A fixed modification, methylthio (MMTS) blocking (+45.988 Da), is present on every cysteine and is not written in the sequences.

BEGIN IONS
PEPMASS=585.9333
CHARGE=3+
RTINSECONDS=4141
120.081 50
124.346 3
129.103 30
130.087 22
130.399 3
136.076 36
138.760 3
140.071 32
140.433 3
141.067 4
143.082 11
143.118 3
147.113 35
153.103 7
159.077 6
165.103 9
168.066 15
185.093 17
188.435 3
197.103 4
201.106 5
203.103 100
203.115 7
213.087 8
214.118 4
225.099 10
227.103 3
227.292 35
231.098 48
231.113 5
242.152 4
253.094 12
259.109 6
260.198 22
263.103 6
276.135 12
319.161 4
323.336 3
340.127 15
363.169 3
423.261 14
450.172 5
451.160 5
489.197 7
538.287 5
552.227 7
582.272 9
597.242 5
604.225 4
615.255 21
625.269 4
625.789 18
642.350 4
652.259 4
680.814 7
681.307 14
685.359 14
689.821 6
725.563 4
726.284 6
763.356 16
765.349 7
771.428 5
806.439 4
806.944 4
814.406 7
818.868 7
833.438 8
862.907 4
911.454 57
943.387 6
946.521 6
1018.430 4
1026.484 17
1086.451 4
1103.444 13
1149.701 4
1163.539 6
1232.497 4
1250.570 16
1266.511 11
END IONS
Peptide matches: {"TEFQSHDPEFDYLK": "99%"}
Mods: none | Theoretical neutral mass: 1754.7788 Da | Matched intensity: 66% | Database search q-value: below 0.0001
Fragment annotation:
- 203.103: a2+
- 911.454: y7+
- 120.081: imm. F
- 231.098: b2+
- 136.076: imm. Y
- 147.113: y1+
- 129.103: y1-H2O+
- 260.198: y2+
- 130.087: y1-NH3+
- 625.789: y10++
- 1026.484: y8+
- 1250.570: y10+
- 763.356: y12++
- 340.127: internal SHD
- 423.261: y3+
- 685.359: y5+
- 681.307: y11-NH3++
- 276.135: internal FQ
- 253.094: internal HD
- 225.099: internal SH
- 582.272: y9++
- 213.087: b2-H2O+
- 765.349: internal PEFDYL
- 818.868: y13-H2O++
- 680.814: y11-H2O++
- 489.197: b4-NH3+
- 814.406: y6+
- 689.821: y11++
- 263.103: internal FD
- 1163.539: y9+
- 538.287: y4+
- 197.103: internal SH-CO
- 652.259: internal PEFDY
- 227.103: internal PE
- 363.169: internal FQS

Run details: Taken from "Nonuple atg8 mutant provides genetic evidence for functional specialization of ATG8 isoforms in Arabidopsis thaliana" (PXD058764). The sample was prepared from Arabidopsis thaliana. The sample: strain: Col-0; material: seedlings, 7-day-old; extract: streptavidin pull-down of biotinylated proteins, on-bead trypsin digest. Digestion enzyme: trypsin. Precursors were fragmented using HCD; instrument: Orbitrap Exploris 480.